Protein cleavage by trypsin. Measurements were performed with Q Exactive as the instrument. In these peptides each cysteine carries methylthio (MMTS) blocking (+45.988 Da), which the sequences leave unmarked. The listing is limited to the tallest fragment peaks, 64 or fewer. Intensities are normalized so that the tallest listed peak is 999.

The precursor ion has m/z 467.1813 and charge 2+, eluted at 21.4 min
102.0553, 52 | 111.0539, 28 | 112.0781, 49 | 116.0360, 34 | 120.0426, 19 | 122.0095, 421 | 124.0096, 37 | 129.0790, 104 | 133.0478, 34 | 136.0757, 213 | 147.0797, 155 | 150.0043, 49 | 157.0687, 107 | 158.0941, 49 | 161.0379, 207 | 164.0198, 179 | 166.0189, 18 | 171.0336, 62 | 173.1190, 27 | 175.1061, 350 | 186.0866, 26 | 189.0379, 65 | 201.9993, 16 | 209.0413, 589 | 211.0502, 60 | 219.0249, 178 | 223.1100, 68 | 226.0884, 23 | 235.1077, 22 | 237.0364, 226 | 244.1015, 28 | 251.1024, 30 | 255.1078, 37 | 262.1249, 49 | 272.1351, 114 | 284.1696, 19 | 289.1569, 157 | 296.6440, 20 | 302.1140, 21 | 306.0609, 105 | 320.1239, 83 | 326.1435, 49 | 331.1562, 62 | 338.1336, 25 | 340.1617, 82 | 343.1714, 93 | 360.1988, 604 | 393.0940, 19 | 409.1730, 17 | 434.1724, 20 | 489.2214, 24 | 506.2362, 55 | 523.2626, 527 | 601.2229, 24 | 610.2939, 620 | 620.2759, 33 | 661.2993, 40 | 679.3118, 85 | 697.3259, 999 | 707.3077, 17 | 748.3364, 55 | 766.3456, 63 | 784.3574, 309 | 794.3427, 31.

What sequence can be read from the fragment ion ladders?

A neutral mass of 932.348 Da follows from the precursor at m/z 467.1813 with charge 2+.

Here is the y series, read from the C-terminus and starting from water plus a proton (19.018):
y ion 360.1988: +341.1810 = an unread stretch
y ion 523.2626: +163.0638 = Y
y ion 610.2939: +87.0313 = S
y ion 697.3259: +87.0320 = S
y ion 784.3574: +87.0315 = S
Difference between MH+ and the last y ion: 149.00 = C(+45.99)

Partial sequence: CSSSY[gap 341.1810].

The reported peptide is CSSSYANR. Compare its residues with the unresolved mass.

341.1810 Da is ANR, whose residues add up to 341.181.
Its calculated mass is 932.348 Da, and the precursor gives 932.348.

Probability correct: 99%
Interpreted peaks: a_1 at 122.0095, imm. Y at 136.0757, y_1-17 at 158.0941, int. AN at 186.0866, a_2 at 209.0413, b_2-18 at 219.0249, int. YA at 235.1077, b_2 at 237.0364, int. SY at 251.1024, y_2-17 at 272.1351, y_5-18^2+ at 296.6440, b_3-18 at 306.0609, int. SSY-18 at 320.1239, int. SSY at 338.1336, y_6-18^2+ at 340.1617, y_3-17 at 343.1714, y_3 at 360.1988, b_4-18 at 393.0940, int. SSYA at 409.1730, y_4-17 at 506.2362, y_4 at 523.2626, y_5 at 610.2939, y_6-18 at 679.3118, y_6 at 697.3259, y_7-18 at 766.3456, y_7 at 784.3574